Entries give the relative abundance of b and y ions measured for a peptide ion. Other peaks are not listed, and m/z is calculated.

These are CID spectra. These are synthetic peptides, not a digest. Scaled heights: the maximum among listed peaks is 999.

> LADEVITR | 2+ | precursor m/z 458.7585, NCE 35
175.12	60	y1
185.13	270	b2
244.66	40	y4^2
276.17	160	y2
300.16	110	b3
366.70	60	y6^2
389.25	460	y3
402.22	40	y7^2
429.20	130	b4
488.32	250	y4
528.27	200	b5
617.36	160	y5
641.35	80	b6
732.39	999	y6
742.40	50	b7
803.43	130	y7

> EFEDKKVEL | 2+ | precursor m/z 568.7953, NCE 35
366.22	182	y6^2
430.74	91	y7^2
438.73	91	b7^2
488.31	182	y4
503.25	999	b8^2
504.27	908	y8^2
616.40	545	y5
731.43	272	y6
860.47	363	y7
876.45	272	b7

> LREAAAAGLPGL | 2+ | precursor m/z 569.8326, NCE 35
286.18	599	y3
399.24	20	b3
427.25	20	b9^2
456.28	30	y5
470.27	10	b4
475.77	30	b10^2
504.29	30	b11^2
527.32	30	y6
541.31	50	b5
598.36	10	y7
612.35	40	b6
683.38	70	b7
740.40	30	b8
853.49	999	b9

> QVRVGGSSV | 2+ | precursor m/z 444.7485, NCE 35
205.12	599	y2
386.21	999	b8^2
661.36	599	y7
684.38	200	b7
771.41	200	b8

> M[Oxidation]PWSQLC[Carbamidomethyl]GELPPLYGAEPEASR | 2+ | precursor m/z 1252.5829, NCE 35
559.28	150	y5
688.33	40	y6
759.36	40	y7
816.38	200	y8
919.38	20	b7
976.40	10	b8
979.45	100	y9
1037.50	20	y19^2
1092.53	20	y10
1105.44	70	b9
1130.54	40	y20^2
1179.07	20	y21^2
1189.58	70	y11
1218.53	430	b10
1286.64	999	y12
1315.58	20	b11
1399.72	110	y13
1525.72	30	b13
1528.76	20	y14
1585.79	70	y15
1688.78	60	b14
1745.82	50	y16
1816.84	10	b16
1858.90	20	y17
1945.88	50	b17

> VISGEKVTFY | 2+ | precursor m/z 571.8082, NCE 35
182.08	410	y1
213.16	200	b2
300.19	42	b3
307.68	21	b6^2
329.15	789	y2
430.20	42	y3
465.73	53	y8^2
481.27	263	b9^2
486.26	42	b5
522.27	32	y9^2
529.27	21	y4
614.35	21	b6
657.36	42	y5
713.42	105	b7
786.40	32	y6
814.47	179	b8
843.42	74	y7
930.46	999	y8
961.54	337	b9
1043.54	11	y9

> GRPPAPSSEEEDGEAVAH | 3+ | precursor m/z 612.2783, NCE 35
199.11	30	y4^2
204.62	10	b4^2
214.13	60	b2
227.11	170	y2
240.14	20	b5^2
288.67	40	b6^2
292.15	20	y6^2
311.18	50	b3
326.18	150	y3
332.18	70	b7^2
349.66	50	y7^2
375.70	110	b8^2
397.22	320	y4
408.24	50	b4
414.18	40	y8^2
440.22	549	b9^2
478.70	80	y9^2
479.27	410	b5
504.74	849	b10^2
526.26	250	y5
543.22	180	y10^2
569.26	999	b11^2
576.33	180	b6
583.28	799	y6
586.74	509	y11^2
626.78	480	b12^2
655.29	160	b13^2
663.36	120	b7
678.78	370	y13^2
698.31	460	y7
714.30	60	y14^2
719.81	330	b14^2
750.39	120	b8
755.33	310	b15^2
804.86	310	b16^2
811.35	190	y16^2
827.35	400	y8
840.38	230	b17^2
879.43	170	b9
889.40	10	y17^2
956.40	170	y9
1008.47	70	b10
1085.44	30	y10
1137.52	30	b11
1172.47	20	y11

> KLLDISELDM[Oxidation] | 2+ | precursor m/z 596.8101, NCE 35
242.19	20	b2
281.08	300	y2
355.27	130	b3
394.16	260	y3
470.30	130	b4
514.29	30	b9^2
523.21	100	y4
583.38	999	b5
610.24	659	y5
670.41	150	b6
723.32	110	y6
799.46	270	b7
838.35	170	y7
912.54	420	b8
951.43	50	y8
1027.57	320	b9

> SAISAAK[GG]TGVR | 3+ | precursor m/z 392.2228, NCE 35
159.08	170	b2
175.12	20	y1
216.63	10	y4^2
272.16	70	b3
274.19	20	y2
331.21	100	y3
337.70	100	y5^2
359.19	30	b4
372.21	60	b7^2
373.22	150	y6^2
408.74	90	y7^2
422.73	30	b8^2
430.23	20	b5
432.26	160	y4
452.25	519	y8^2
501.27	40	b6
508.80	999	y9^2
544.31	30	y10^2
674.39	10	y5